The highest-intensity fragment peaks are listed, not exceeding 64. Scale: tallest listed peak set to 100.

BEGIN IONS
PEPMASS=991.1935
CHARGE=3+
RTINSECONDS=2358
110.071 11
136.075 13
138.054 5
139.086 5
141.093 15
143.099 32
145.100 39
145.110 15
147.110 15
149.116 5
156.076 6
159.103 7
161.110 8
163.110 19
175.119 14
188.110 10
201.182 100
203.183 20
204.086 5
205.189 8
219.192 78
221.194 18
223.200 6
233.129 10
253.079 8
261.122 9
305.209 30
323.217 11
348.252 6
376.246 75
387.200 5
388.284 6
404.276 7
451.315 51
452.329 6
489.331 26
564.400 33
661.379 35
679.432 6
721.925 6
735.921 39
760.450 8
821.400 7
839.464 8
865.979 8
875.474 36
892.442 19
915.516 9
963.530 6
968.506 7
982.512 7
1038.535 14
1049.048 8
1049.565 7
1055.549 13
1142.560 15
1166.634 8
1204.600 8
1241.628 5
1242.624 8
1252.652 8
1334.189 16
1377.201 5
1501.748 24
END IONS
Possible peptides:
  [iTRAQ8plex]-AIGDVDYK[iTRAQ8plex]PYVSSEC[Carbamidomethyl]DIK[iTRAQ8plex] [very high]
Error: -6.4 ppm; Share of listed intensity explained: 46%; Cleavages seen: 14 of 17; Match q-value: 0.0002; Protein: Protein phosphatase 1E (C7M84_001077, A0A423TUP9); Location: 268-285; Taxon: Penaeus vannamei
Peak labels: {"b1": 376.246, "y1": 451.315, "b8++": 735.921, "b6": 875.474, "b4": 661.379, "y2": 564.400, "cleaved tag": 305.209, "b2": 489.331, "y10": 1501.748, "y7": 1142.560, "b7": 1038.535, "imm(Y)": 136.075, "int. PY-CO": 233.129, "int. PY": 261.122, "b11++": 915.516, "b16++": 1204.600, "b10++": 865.979, "y12++": 1049.048, "y8 isotope": 1242.624, "b5": 760.450, "y4": 839.464, "y5": 968.506, "a1": 348.252, "y3": 679.432, "y8": 1241.628}

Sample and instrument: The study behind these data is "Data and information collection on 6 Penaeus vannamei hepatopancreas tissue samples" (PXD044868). The sample material stems from Penaeus vannamei. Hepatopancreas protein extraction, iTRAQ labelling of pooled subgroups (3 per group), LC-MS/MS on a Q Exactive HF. Conditions of this sample: material: hepatopancreas; treatment: white spot syndrome virus infection; time: 12 h post infection. The peptides come from proteins digested with trypsin. The mass spectrometer used for acquisition was Q Exactive HF.